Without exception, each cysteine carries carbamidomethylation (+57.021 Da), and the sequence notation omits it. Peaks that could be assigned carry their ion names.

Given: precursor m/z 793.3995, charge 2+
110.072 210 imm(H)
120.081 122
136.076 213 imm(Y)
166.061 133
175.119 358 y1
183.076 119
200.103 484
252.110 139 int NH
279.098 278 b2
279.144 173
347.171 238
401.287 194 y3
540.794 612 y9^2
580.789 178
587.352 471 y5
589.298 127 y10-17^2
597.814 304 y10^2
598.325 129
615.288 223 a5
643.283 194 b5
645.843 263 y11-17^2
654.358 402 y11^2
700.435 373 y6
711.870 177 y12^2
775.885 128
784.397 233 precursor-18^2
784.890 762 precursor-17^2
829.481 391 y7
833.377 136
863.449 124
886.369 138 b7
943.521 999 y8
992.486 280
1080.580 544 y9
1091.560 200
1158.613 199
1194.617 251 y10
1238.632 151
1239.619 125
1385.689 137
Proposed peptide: YDLNHNEIGELIR - near certain, 99%
Modifications: none | Molecular formula: C69H108N20O23 | Calculated mass: 1584.7896 Da | Backbone bonds with an ion: 10 of 12 | Observed mass: 1584.784 Da

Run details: The sample is from Homo sapiens. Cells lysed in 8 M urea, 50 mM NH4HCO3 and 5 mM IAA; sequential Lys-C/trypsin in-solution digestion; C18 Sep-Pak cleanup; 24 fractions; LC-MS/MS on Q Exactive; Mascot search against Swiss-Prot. Sample conditions: run type: fraction series; strain: Hep3B; material: cells; health: hepatocellular carcinoma; method: Q Exactive, data-dependent LC-MS/MS; fraction: fraction 3. The fragmentation method was HCD.